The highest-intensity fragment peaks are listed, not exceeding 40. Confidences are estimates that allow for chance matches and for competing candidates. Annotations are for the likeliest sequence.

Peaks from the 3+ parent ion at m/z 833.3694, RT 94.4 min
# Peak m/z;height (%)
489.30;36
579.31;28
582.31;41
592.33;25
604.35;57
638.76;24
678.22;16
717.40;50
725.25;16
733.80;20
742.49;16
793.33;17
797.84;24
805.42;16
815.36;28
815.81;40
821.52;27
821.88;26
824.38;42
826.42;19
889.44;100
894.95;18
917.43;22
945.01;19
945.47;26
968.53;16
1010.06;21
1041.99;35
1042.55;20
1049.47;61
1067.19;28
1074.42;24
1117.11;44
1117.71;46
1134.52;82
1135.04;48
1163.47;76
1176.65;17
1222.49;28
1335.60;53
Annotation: y(4) = 489.30, y(5) = 604.35, y(6) = 717.40, y(8) = 889.44, y(9) = 1049.47, y(10) = 1163.47, y(10) 2+ = 582.31, y(11) 2+ = 638.76, y(16) 2+ = 968.53, y(17) 2+ = 1041.99, y(19) 2+ = 1134.52, b(6) = 678.22, b(7) = 793.33, b(10) = 1222.49, b(11) = 1335.60, b(12) 2+ = 725.25, b(13) 2+ = 805.42, y(7)-NH3 = 815.36
Leading candidate: MVGQFDDKDWINC[Carbamidomethyl]GDIDNSIR
Confidence: 99%
Not ruled out: none close
Mods: carbamidomethylation on C13 | Formula: C105H160N30O37S2 | Theoretical neutral mass: 2497.1002 Da | Matched intensity: 56% | Bond coverage: 12 of 20 | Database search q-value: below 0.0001 | Protein match: Uncharacterized protein (AB1Y20_021040, A0AB34JIJ0) | Residues: 65-85

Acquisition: Sample origin: Prymnesium parvum. Experimental condition: strain: 12B1; material: lyophilized cell pellet; extract: tryptic peptides (urea/SDS lysate). Protease for the digest: trypsin. The measurements used Orbitrap Fusion as the mass spectrometer and CID for fragmentation. MS2 resolution: low (0.5 m/z tolerance).